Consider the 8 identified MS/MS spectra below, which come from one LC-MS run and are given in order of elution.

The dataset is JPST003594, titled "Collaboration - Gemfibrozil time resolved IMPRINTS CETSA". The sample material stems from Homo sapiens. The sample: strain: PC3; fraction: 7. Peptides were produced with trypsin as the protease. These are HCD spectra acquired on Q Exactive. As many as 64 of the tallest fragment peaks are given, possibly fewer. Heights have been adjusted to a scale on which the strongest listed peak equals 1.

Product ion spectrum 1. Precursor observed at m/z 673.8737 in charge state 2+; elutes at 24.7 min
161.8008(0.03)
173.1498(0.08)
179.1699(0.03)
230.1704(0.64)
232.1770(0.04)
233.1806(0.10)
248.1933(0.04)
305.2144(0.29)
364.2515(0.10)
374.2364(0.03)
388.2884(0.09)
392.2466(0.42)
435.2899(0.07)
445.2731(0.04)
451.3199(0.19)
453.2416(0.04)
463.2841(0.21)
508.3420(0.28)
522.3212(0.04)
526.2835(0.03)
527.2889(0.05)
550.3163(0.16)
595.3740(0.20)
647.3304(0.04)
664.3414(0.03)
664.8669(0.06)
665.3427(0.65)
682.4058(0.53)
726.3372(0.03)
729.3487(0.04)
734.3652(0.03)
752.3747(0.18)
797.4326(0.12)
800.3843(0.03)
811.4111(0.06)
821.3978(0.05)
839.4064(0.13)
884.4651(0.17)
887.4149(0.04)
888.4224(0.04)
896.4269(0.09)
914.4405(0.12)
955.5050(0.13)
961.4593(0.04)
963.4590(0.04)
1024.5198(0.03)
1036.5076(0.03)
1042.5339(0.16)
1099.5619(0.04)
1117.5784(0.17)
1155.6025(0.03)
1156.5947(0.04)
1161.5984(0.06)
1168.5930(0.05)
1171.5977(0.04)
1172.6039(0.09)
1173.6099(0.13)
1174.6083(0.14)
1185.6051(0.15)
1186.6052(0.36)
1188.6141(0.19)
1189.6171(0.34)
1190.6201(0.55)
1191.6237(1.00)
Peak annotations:
mz,ion
451.3199,y1 +K[TMTpro]
508.3420,y2 +G
595.3740,y3 +S
682.4058,y4 +S
797.4326,y5 +D
884.4651,y6 +S
955.5050,y7 +A
392.2466,b1 +[TMTpro]-S
463.2841,b2 +A
550.3163,b3 +S
665.3427,b4 +D
752.3747,b5 +S
839.4064,b6 +S
896.4269,b7 +G
445.2731,b2-H2O
647.3304,b4-H2O
734.3652,b5-H2O
821.3978,b6-H2O
364.2515,a1
435.2899,a2
522.3212,a3
811.4111,a6
664.8669,p-H2O^2
305.2144,intact tag
First choice: [TMTpro]-SASDSSGK[TMTpro], probability 0.99
PTMs: a TMTpro tag on the N-terminus and a TMTpro tag on K8; Calculated monoisotopic mass: 1345.7335 Da; Matched intensity: 45%; Neutral mass: 1345.733 Da

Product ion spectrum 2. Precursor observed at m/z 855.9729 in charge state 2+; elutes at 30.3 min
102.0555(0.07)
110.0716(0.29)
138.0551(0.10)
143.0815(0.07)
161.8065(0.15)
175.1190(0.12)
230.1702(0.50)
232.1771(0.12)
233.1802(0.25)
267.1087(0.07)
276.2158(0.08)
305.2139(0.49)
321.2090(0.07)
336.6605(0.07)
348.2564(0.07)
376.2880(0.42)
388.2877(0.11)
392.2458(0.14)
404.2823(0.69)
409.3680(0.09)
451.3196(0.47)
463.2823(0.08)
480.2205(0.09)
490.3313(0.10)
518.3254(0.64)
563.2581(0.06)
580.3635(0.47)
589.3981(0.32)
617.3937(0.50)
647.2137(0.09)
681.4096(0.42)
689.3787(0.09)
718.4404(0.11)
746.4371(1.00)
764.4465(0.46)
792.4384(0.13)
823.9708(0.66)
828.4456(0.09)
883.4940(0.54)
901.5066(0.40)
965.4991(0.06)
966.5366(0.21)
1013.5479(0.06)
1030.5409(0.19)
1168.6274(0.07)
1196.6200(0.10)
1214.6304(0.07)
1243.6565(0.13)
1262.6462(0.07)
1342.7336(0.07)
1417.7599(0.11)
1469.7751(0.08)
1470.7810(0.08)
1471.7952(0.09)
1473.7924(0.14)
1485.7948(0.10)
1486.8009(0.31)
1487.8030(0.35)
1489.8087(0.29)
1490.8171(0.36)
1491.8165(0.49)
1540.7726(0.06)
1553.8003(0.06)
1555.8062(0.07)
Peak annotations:
mz,ion
451.3196,y1 +K[TMTpro]
580.3635,y2 +E
681.4096,y3 +T
828.4456,y4 +M[Oxidation]
965.4991,y5 +H
404.2823,b1 +[TMTpro]-V
518.3254,b2 +N
617.3937,b3 +V
746.4371,b4 +E
883.4940,b5 +H
764.4465,y4-CH4SO
901.5066,y5-CH4SO
1030.5409,y6-CH4SO
1243.6565,y8-CH4SO
966.5366,b6-CH4SO
1196.6200,b8-CH4SO
376.2880,a1
490.3313,a2
589.3981,a3
718.4404,a4
823.9708,p-CH4SO^2
267.1087,int EH
480.2205,int NVEH
102.0555,E immonium
110.0716,H immonium
305.2139,intact tag
First choice: [TMTpro]-VNVEHM[Oxidation]TEK[TMTpro], probability 0.99
PTMs: a TMTpro tag on the N-terminus, oxidation on M6 and a TMTpro tag on K9; Calculated monoisotopic mass: 1709.9268 Da; Matched intensity: 63%; Neutral mass: 1709.931 Da

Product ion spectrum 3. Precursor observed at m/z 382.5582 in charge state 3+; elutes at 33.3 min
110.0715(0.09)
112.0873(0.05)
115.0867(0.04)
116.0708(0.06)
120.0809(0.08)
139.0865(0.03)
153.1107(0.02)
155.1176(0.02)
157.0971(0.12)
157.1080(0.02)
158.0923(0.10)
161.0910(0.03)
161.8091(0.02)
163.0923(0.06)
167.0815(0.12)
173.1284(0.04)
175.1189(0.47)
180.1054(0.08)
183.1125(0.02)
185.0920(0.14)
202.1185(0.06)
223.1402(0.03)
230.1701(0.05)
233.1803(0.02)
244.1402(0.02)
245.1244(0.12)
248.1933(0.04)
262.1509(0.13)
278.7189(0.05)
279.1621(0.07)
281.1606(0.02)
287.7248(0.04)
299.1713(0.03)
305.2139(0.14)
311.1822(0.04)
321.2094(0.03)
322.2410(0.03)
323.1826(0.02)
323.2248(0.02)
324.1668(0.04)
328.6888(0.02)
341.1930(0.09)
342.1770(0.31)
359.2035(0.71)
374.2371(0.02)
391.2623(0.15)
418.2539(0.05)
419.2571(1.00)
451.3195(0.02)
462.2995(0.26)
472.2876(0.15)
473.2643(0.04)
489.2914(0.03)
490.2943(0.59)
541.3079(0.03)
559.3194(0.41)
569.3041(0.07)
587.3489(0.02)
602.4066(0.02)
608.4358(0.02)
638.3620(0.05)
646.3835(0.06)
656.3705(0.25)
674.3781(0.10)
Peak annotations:
mz,ion
175.1189,y1 +R
262.1509,y2 +S
359.2035,y3 +P
180.1054,y3^2
472.2876,y4 +L
559.3194,y5 +S
656.3705,y6 +P
328.6888,y6^2
419.2571,b1 +[TMTpro]-N
490.2943,b2 +A
587.3489,b3 +P
674.3781,b4 +S
157.1080,y1-H2O
158.0923,y1-NH3
244.1402,y2-H2O
245.1244,y2-NH3
341.1930,y3-H2O
342.1770,y3-NH3
541.3079,y5-H2O
638.3620,y6-H2O
473.2643,b2-NH3
391.2623,a1
462.2995,a2
646.3835,a4
157.0971,int PS-CO
167.0815,int PS-H2O
185.0920,int PS
112.0873,R-NH3 immonium
305.2139,intact tag
First choice: [TMTpro]-NAPSLPSR, probability 0.99
PTMs: a TMTpro tag on the N-terminus; Calculated monoisotopic mass: 1144.6525 Da; Matched intensity: 81%; Neutral mass: 1144.653 Da

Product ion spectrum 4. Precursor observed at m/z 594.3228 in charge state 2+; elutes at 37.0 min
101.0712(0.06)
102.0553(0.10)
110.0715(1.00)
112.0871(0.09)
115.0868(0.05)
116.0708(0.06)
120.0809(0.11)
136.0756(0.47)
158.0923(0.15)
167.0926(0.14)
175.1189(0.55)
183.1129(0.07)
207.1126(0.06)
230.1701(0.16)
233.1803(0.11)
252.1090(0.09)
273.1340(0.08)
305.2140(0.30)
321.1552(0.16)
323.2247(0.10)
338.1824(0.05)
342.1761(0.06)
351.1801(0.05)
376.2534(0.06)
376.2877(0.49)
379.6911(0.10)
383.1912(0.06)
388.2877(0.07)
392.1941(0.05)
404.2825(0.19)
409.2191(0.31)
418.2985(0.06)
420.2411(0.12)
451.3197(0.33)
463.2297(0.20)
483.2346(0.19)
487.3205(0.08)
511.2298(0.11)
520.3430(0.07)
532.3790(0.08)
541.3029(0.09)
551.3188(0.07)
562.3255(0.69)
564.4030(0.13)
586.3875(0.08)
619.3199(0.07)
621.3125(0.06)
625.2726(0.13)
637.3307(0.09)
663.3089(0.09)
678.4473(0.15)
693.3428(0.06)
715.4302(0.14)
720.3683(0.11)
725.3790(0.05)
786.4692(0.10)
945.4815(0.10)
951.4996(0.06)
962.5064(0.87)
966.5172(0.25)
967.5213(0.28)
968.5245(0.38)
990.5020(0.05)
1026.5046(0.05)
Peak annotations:
mz,ion
175.1189,y1 +R
338.1824,y2 +Y
409.2191,y3 +A
637.3307,y5 +VE
404.2825,b1 +[TMTpro]-V
551.3188,b2 +M[Oxidation]
158.0923,y1-NH3
321.1552,y2-NH3
392.1941,y3-NH3
619.3199,y5-H2O
720.3683,y6-CH4SO
487.3205,b2-CH4SO
586.3875,b3-CH4SO
715.4302,b4-CH4SO
786.4692,b5-CH4SO
376.2877,a1
562.3255,p-CH4SO^2
102.0553,E immonium
112.0871,R-NH3 immonium
136.0756,Y immonium
305.2140,intact tag
First choice: [TMTpro]-VM[Oxidation]VEAYR, probability 0.99
PTMs: a TMTpro tag on the N-terminus and oxidation on M2; Calculated monoisotopic mass: 1186.6341 Da; Matched intensity: 40%; Neutral mass: 1186.631 Da

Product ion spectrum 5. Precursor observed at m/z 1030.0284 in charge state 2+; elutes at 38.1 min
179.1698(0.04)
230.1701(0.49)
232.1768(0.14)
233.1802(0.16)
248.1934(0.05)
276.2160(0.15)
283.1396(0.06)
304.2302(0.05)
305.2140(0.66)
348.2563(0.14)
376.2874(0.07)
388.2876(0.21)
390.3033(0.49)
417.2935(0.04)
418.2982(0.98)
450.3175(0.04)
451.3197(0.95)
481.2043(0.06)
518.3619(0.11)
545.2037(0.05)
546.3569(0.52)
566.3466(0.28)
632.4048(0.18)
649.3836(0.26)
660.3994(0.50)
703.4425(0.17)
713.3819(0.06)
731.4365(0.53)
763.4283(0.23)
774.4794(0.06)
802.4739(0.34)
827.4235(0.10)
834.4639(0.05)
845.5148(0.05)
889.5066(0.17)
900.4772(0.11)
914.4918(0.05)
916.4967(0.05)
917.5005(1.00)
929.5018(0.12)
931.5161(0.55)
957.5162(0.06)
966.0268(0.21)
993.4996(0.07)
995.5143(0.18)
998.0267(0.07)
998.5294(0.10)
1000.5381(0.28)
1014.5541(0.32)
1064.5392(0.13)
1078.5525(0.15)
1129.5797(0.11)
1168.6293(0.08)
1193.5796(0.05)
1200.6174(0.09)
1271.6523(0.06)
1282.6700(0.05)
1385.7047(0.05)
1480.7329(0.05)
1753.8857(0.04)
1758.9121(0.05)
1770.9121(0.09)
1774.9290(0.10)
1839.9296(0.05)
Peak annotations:
mz,ion
451.3197,y1 +K[TMTpro]
566.3466,y2 +D
713.3819,y3 +M[Oxidation]
827.4235,y4 +N
995.5143,y6 +PA
418.2982,b1 +[TMTpro]-L
546.3569,b2 +Q
660.3994,b3 +N
731.4365,b4 +A
802.4739,b5 +A
917.5005,b6 +D
1064.5392,b7 +M[Oxidation]
649.3836,y3-CH4SO
763.4283,y4-CH4SO
834.4639,y5-CH4SO
931.5161,y6-CH4SO
1078.5525,y7-CH4SO
1193.5796,y8-CH4SO
900.4772,b6-NH3
1000.5381,b7-CH4SO
1168.6293,b9-CH4SO
1282.6700,b10-CH4SO
390.3033,a1
518.3619,a2
632.4048,a3
703.4425,a4
774.4794,a5
889.5066,a6
998.0267,p-CH4SO^2
283.1396,int PAN
545.2037,int PANM[Oxidation]D
305.2140,intact tag
998.5294,p-CH4SO^2 M+1
First choice: [TMTpro]-LQNAADM[Oxidation]PANM[Oxidation]DK[TMTpro], probability 0.99
PTMs: a TMTpro tag on the N-terminus, oxidation on M7, oxidation on M11 and a TMTpro tag on K13; Calculated monoisotopic mass: 2058.0371 Da; Matched intensity: 75%; Neutral mass: 2058.042 Da

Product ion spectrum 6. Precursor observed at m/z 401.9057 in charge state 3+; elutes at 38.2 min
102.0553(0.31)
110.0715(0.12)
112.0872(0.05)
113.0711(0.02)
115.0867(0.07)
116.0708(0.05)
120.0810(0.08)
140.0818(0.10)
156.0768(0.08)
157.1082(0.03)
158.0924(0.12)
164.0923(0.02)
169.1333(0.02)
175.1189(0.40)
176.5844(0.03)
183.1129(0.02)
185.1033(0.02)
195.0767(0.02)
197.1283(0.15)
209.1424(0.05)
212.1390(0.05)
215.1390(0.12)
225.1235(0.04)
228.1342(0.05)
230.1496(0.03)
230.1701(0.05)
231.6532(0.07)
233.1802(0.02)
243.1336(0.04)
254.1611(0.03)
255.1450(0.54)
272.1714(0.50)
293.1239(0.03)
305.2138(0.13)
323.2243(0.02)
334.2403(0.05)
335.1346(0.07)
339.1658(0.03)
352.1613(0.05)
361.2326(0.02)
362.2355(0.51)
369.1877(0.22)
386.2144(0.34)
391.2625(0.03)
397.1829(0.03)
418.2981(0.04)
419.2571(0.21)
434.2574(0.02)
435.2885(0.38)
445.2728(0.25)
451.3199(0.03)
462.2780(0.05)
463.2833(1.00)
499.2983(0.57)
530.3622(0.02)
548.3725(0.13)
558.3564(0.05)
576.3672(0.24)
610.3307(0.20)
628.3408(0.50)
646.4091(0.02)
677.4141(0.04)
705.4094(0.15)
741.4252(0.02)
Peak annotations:
mz,ion
175.1189,y1 +R
272.1714,y2 +P
386.2144,y3 +N
499.2983,y4 +I
628.3408,y5 +E
741.4252,y6 +I
362.2355,b1 +[TMTpro]-G
463.2833,b2 +T
576.3672,b3 +I
705.4094,b4 +E
157.1082,y1-H2O
158.0924,y1-NH3
254.1611,y2-H2O
255.1450,y2-NH3
369.1877,y3-NH3
610.3307,y5-H2O
445.2728,b2-H2O
558.3564,b3-H2O
334.2403,a1
435.2885,a2
548.3725,a3
677.4141,a4
197.1283,int TI-H2O
215.1390,int TI
225.1235,int IE-H2O
228.1342,int IN
243.1336,int IE
102.0553,E immonium
112.0872,R-NH3 immonium
305.2138,intact tag
First choice: [TMTpro]-GTIEINPR, probability 0.99
PTMs: a TMTpro tag on the N-terminus; Calculated monoisotopic mass: 1202.6944 Da; Matched intensity: 82%; Neutral mass: 1202.695 Da

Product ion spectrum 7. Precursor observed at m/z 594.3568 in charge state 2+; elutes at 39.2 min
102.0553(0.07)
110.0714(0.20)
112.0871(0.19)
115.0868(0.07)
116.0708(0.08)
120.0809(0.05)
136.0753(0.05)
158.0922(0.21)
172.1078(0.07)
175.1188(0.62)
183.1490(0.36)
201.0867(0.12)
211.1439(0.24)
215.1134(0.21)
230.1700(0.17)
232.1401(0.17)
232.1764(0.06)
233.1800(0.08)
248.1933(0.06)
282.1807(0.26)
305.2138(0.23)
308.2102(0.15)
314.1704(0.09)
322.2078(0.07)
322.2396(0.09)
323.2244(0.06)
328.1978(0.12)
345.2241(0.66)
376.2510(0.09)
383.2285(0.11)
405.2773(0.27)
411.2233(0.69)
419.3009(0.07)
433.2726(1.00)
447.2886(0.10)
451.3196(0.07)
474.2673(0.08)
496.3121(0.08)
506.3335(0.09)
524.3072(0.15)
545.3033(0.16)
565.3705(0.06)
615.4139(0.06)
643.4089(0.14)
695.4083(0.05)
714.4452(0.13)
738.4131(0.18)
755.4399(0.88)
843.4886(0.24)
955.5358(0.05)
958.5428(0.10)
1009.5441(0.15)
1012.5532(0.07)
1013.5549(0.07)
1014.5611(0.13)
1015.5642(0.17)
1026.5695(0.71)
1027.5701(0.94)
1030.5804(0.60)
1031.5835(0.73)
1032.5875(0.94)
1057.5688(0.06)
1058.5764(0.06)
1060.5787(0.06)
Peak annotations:
mz,ion
175.1188,y1 +R
232.1401,y2 +G
345.2241,y3 +I
474.2673,y4 +E
545.3033,y5 +A
755.4399,y7 +PI
433.2726,b1 +[TMTpro]-Q
643.4089,b3 +PI
714.4452,b4 +A
843.4886,b5 +E
158.0922,y1-NH3
215.1134,y2-NH3
328.1978,y3-NH3
738.4131,y7-NH3
405.2773,a1
615.4139,a3
282.1807,int PIA
314.1704,int IAE
411.2233,int PIAE
524.3072,int PIAEI
102.0553,E immonium
112.0871,R-NH3 immonium
305.2138,intact tag
First choice: [TMTpro]-QPIAEIGR, probability 0.99
PTMs: a TMTpro tag on the N-terminus; Calculated monoisotopic mass: 1186.6995 Da; Matched intensity: 47%; Neutral mass: 1186.699 Da

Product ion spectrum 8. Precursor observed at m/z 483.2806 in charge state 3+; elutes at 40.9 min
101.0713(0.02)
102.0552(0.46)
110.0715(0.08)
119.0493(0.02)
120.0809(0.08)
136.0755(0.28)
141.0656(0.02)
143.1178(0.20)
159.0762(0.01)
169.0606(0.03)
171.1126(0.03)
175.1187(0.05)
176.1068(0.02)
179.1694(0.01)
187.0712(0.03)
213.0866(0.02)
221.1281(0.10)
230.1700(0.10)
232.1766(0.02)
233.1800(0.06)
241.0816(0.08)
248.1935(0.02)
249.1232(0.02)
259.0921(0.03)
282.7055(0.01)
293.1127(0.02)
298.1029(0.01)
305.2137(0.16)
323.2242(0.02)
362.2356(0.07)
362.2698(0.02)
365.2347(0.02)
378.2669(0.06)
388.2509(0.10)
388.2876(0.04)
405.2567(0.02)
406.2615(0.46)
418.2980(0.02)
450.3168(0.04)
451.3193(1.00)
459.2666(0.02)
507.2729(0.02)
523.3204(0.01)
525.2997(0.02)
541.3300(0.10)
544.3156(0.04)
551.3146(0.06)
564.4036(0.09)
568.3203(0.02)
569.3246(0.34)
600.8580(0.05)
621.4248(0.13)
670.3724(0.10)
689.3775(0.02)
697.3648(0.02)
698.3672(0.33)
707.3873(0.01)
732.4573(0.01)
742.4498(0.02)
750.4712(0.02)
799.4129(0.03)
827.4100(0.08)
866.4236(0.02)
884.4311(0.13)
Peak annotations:
mz,ion
451.3193,y1 +K[TMTpro]
564.4036,y2 +L
282.7055,y2^2
621.4248,y3 +G
750.4712,y4 +E
406.2615,b1 +[TMTpro]-T
569.3246,b2 +Y
698.3672,b3 +E
827.4100,b4 +E
884.4311,b5 +G
732.4573,y4-H2O
551.3146,b2-H2O
866.4236,b5-H2O
378.2669,a1
541.3300,a2
670.3724,a3
799.4129,a4
143.1178,int GL-CO
159.0762,int EG-CO
169.0606,int EG-H2O
171.1126,int GL
187.0712,int EG
241.0816,int EE-H2O
259.0921,int EE
293.1127,int YE
102.0552,E immonium
136.0755,Y immonium
305.2137,intact tag
First choice: [TMTpro]-TYEEGLK[TMTpro], probability 0.99
PTMs: a TMTpro tag on the N-terminus and a TMTpro tag on K7; Calculated monoisotopic mass: 1446.8215 Da; Matched intensity: 78%; Neutral mass: 1446.820 Da